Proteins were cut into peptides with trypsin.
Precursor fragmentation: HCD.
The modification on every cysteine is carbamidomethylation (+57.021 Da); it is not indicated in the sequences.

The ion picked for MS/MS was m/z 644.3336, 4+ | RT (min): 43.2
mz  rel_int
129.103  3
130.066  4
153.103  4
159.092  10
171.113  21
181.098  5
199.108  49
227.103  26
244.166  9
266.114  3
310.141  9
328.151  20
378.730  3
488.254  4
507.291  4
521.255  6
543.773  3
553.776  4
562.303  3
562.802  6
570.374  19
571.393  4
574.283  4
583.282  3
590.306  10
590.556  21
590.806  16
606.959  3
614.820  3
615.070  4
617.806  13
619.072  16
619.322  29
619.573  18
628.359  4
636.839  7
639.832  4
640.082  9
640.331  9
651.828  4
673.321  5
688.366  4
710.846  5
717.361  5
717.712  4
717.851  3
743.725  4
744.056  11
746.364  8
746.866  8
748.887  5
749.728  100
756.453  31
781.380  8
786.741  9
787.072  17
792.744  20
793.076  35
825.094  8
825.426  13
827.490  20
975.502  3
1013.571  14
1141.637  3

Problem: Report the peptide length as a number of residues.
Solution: Peptide length = 22 residues.

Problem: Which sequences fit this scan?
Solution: TPEPSPLRAESHMQWAWGRLPK [confident]

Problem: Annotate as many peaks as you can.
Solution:
244.166	y2
570.374	y5
756.453	y6
378.730	y6++
827.490	y7
1013.571	y8
507.291	y8++
1141.637	y9
636.839	y10++
748.887	y12++
688.366	y17+++
749.728	y19+++
792.744	y20+++
825.094	y21+++
619.072	y21++++
199.108	b2
328.151	b3
651.828	b12++
781.380	b14++
521.255	b14+++
583.282	b15+++
606.959	b16+++
129.103	y1-H2O
562.802	y9-NH3++
181.098	b2-H2O
310.141	b3-H2O
171.113	a2
639.832	prec-H2O++++
640.082	prec-NH3++++
227.103	int PE
159.092	immonium W
619.322	y21++++ isotope
619.573	y21++++ 2nd isotope
640.331	prec-NH3++++ isotope
793.076	y20+++ isotope
825.426	y21+++ isotope